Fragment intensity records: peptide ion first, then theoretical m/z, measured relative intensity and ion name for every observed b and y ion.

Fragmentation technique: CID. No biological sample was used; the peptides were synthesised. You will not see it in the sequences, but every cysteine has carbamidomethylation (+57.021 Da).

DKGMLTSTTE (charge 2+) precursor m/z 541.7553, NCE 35
mz=244.1292 int=60 annotation=b2
mz=249.1081 int=290 annotation=y2
mz=273.1412 int=3 annotation=b5(2+)
mz=301.1506 int=20 annotation=b3
mz=350.1558 int=148 annotation=y3
mz=367.1811 int=6 annotation=b7(2+)
mz=432.1911 int=410 annotation=b4
mz=437.1878 int=621 annotation=y4
mz=468.2288 int=122 annotation=b9(2+)
mz=484.2419 int=92 annotation=y9(2+)
mz=545.2752 int=18 annotation=b5
mz=646.3229 int=1000 annotation=b6
mz=651.3196 int=565 annotation=y6
mz=733.3549 int=183 annotation=b7
mz=782.3600 int=26 annotation=y7
mz=834.4026 int=286 annotation=b8
mz=839.3815 int=184 annotation=y8
mz=935.4503 int=479 annotation=b9
mz=967.4765 int=1 annotation=y9

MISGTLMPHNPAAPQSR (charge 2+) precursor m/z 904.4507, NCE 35
mz=262.1510 int=5 annotation=y2
mz=332.1638 int=12 annotation=b3
mz=389.1853 int=2 annotation=b4
mz=390.2096 int=5 annotation=y3
mz=487.2623 int=248 annotation=y4
mz=489.2492 int=25 annotation=y9(2+)
mz=490.2330 int=50 annotation=b5
mz=537.7756 int=50 annotation=y10(2+)
mz=558.2994 int=110 annotation=y5
mz=590.2861 int=10 annotation=b11(2+)
mz=603.2958 int=144 annotation=y11(2+)
mz=603.3171 int=144 annotation=b6
mz=625.8046 int=10 annotation=b12(2+)
mz=629.3365 int=22 annotation=y6
mz=659.8379 int=67 annotation=y12(2+)
mz=661.3232 int=21 annotation=b13(2+)
mz=726.3893 int=422 annotation=y7
mz=734.3575 int=99 annotation=b7
mz=782.3884 int=138 annotation=y15(2+)
mz=817.3949 int=64 annotation=b16(2+)
mz=831.4103 int=73 annotation=b8
mz=840.4323 int=240 annotation=y8
mz=968.4692 int=60 annotation=b9
mz=977.4911 int=46 annotation=y9
mz=1074.5439 int=1000 annotation=y10
mz=1082.5122 int=247 annotation=b10
mz=1179.5649 int=45 annotation=b11
mz=1205.5844 int=189 annotation=y11
mz=1250.6021 int=43 annotation=b12
mz=1318.6685 int=31 annotation=y12
mz=1321.6392 int=224 annotation=b13
mz=1418.6919 int=2 annotation=b14
mz=1419.7162 int=19 annotation=y13
mz=1546.7505 int=11 annotation=b15
mz=1563.7697 int=17 annotation=y15
mz=1633.7825 int=41 annotation=b16

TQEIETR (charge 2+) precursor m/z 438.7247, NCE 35
mz=175.1190 int=99 annotation=y1
mz=230.1135 int=438 annotation=b2
mz=276.1666 int=188 annotation=y2
mz=324.1716 int=67 annotation=y5(2+)
mz=359.1561 int=208 annotation=b3
mz=388.2009 int=66 annotation=y6(2+)
mz=405.2092 int=197 annotation=y3
mz=472.2402 int=81 annotation=b4
mz=518.2933 int=273 annotation=y4
mz=601.2828 int=82 annotation=b5
mz=647.3359 int=1000 annotation=y5
mz=702.3304 int=38 annotation=b6
mz=775.3945 int=10 annotation=y6

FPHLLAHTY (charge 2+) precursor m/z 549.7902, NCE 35
mz=182.0812 int=18 annotation=y1
mz=245.1284 int=14 annotation=b2
mz=246.1161 int=2 annotation=y4(2+)
mz=248.1394 int=1 annotation=b4(2+)
mz=283.1288 int=53 annotation=y2
mz=340.2000 int=2 annotation=b6(2+)
mz=359.2001 int=1 annotation=y6(2+)
mz=382.1874 int=13 annotation=b3
mz=408.7294 int=15 annotation=b7(2+)
mz=420.1878 int=15 annotation=y3
mz=427.7296 int=1000 annotation=y7(2+)
mz=459.2532 int=69 annotation=b8(2+)
mz=476.2560 int=38 annotation=y8(2+)
mz=491.2249 int=15 annotation=y4
mz=495.2714 int=10 annotation=b4
mz=604.3090 int=44 annotation=y5
mz=608.3555 int=12 annotation=b5
mz=679.3926 int=9 annotation=b6
mz=717.3930 int=30 annotation=y6
mz=816.4515 int=34 annotation=b7
mz=854.4519 int=30 annotation=y7
mz=917.4992 int=17 annotation=b8
mz=951.5047 int=1 annotation=y8

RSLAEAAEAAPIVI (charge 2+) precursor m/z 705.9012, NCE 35
mz=231.1703 int=43 annotation=y2
mz=244.1404 int=2 annotation=b2
mz=344.2544 int=4 annotation=y3
mz=350.1928 int=4 annotation=b7(2+)
mz=357.2245 int=5 annotation=b3
mz=428.2616 int=11 annotation=b4
mz=441.3072 int=408 annotation=y4
mz=450.2327 int=29 annotation=b9(2+)
mz=485.7513 int=79 annotation=b10(2+)
mz=512.3442 int=111 annotation=y5
mz=534.2776 int=174 annotation=b11(2+)
mz=557.3042 int=27 annotation=b5
mz=583.3813 int=69 annotation=y6
mz=590.8196 int=477 annotation=b12(2+)
mz=628.3413 int=28 annotation=b6
mz=640.3539 int=863 annotation=b13(2+)
mz=699.3784 int=23 annotation=b7
mz=712.4240 int=6 annotation=y7
mz=783.4611 int=14 annotation=y8
mz=828.4210 int=86 annotation=b8
mz=854.4982 int=12 annotation=y9
mz=899.4581 int=186 annotation=b9
mz=970.4952 int=1000 annotation=b10
mz=983.5408 int=5 annotation=y10
mz=1054.5779 int=4 annotation=y11
mz=1067.5480 int=2 annotation=b11
mz=1167.6620 int=3 annotation=y12
mz=1180.6321 int=187 annotation=b12
mz=1254.6940 int=1 annotation=y13
mz=1279.7004 int=9 annotation=b13

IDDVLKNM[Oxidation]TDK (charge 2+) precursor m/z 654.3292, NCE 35
mz=229.1183 int=34 annotation=b2
mz=262.1397 int=42 annotation=y2
mz=344.1452 int=281 annotation=b3
mz=363.1874 int=45 annotation=y3
mz=376.6840 int=8 annotation=y6(2+)
mz=433.2260 int=44 annotation=y7(2+)
mz=443.2137 int=219 annotation=b4
mz=473.2391 int=9 annotation=b8(2+)
mz=482.7602 int=156 annotation=y8(2+)
mz=510.2228 int=50 annotation=y4
mz=523.7630 int=6 annotation=b9(2+)
mz=540.2737 int=1000 annotation=y9(2+)
mz=556.2977 int=108 annotation=b5
mz=597.7872 int=248 annotation=y10(2+)
mz=624.2657 int=421 annotation=y5
mz=684.3926 int=22 annotation=b6
mz=752.3607 int=413 annotation=y6
mz=798.4356 int=31 annotation=b7
mz=865.4448 int=410 annotation=y7
mz=945.4710 int=20 annotation=b8
mz=964.5132 int=83 annotation=y8
mz=1046.5187 int=26 annotation=b9
mz=1079.5402 int=56 annotation=y9
mz=1161.5457 int=138 annotation=b10
mz=1194.5671 int=12 annotation=y10

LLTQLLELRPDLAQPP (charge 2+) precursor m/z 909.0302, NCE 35
mz=341.1819 int=87 annotation=y3
mz=412.2191 int=16 annotation=y4
mz=503.7876 int=12 annotation=y9(2+)
mz=525.3031 int=146 annotation=y5
mz=568.3090 int=12 annotation=y10(2+)
mz=569.3657 int=24 annotation=b5
mz=640.3301 int=10 annotation=y6
mz=646.8823 int=42 annotation=b11(2+)
mz=681.3930 int=42 annotation=y12(2+)
mz=682.4498 int=95 annotation=b6
mz=737.3828 int=326 annotation=y7
mz=738.9429 int=57 annotation=b13(2+)
mz=745.4223 int=51 annotation=y13(2+)
mz=811.4924 int=104 annotation=b7
mz=893.4839 int=212 annotation=y8
mz=924.5764 int=89 annotation=b8
mz=1006.5680 int=74 annotation=y9
mz=1080.6776 int=464 annotation=b9
mz=1135.6106 int=97 annotation=y10
mz=1248.6947 int=33 annotation=y11
mz=1405.8413 int=72 annotation=b12
mz=1476.8784 int=106 annotation=b13
mz=1489.8373 int=9 annotation=y13
mz=1604.9370 int=1000 annotation=b14

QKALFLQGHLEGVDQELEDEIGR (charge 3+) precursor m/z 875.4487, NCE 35
mz=257.1608 int=10 annotation=b2
mz=294.6788 int=19 annotation=b5(2+)
mz=295.1506 int=17 annotation=y5(2+)
mz=328.1979 int=38 annotation=b3
mz=345.2245 int=161 annotation=y3
mz=351.2209 int=14 annotation=b6(2+)
mz=415.2502 int=33 annotation=b7(2+)
mz=416.2140 int=9 annotation=y7(2+)
mz=441.2820 int=45 annotation=b4
mz=443.7609 int=56 annotation=b8(2+)
mz=474.2671 int=280 annotation=y4
mz=512.2903 int=51 annotation=b9(2+)
mz=544.7646 int=124 annotation=y9(2+)
mz=568.8324 int=98 annotation=b10(2+)
mz=588.3504 int=53 annotation=b5
mz=589.2940 int=338 annotation=y5
mz=602.2780 int=44 annotation=y10(2+)
mz=633.3537 int=72 annotation=b11(2+)
mz=651.8123 int=76 annotation=y11(2+)
mz=680.3230 int=188 annotation=y12(2+)
mz=701.4344 int=72 annotation=b6
mz=711.3986 int=321 annotation=b13(2+)
mz=718.3366 int=602 annotation=y6
mz=768.9121 int=316 annotation=b14(2+)
mz=801.3863 int=342 annotation=y14(2+)
mz=829.4930 int=190 annotation=b7
mz=831.4207 int=1000 annotation=y7
mz=832.9414 int=417 annotation=b15(2+)
mz=869.9158 int=7 annotation=y15(2+)
mz=886.5145 int=28 annotation=b8
mz=897.4626 int=95 annotation=b16(2+)
mz=898.4265 int=522 annotation=y16(2+)
mz=954.0047 int=366 annotation=b17(2+)
mz=960.4633 int=452 annotation=y8
mz=962.4557 int=323 annotation=y17(2+)
mz=1018.5260 int=377 annotation=b18(2+)
mz=1018.9978 int=377 annotation=y18(2+)
mz=1023.5734 int=27 annotation=b9
mz=1076.0394 int=121 annotation=b19(2+)
mz=1088.5219 int=688 annotation=y9
mz=1092.5320 int=737 annotation=y19(2+)
mz=1136.6575 int=98 annotation=b10
mz=1140.5608 int=191 annotation=b20(2+)
mz=1149.0741 int=209 annotation=y20(2+)
mz=1184.5927 int=911 annotation=y21(2+)
mz=1197.1028 int=187 annotation=b21(2+)
mz=1203.5488 int=748 annotation=y10
mz=1225.6135 int=46 annotation=b22(2+)
mz=1248.6401 int=123 annotation=y22(2+)
mz=1265.7001 int=29 annotation=b11
mz=1302.6172 int=53 annotation=y11
mz=1322.7216 int=17 annotation=b12
mz=1359.6387 int=425 annotation=y12
mz=1421.7899 int=14 annotation=b13
mz=1488.6813 int=127 annotation=y13
mz=1536.8169 int=2 annotation=b14
mz=1601.7654 int=50 annotation=y14
mz=1795.8457 int=13 annotation=y16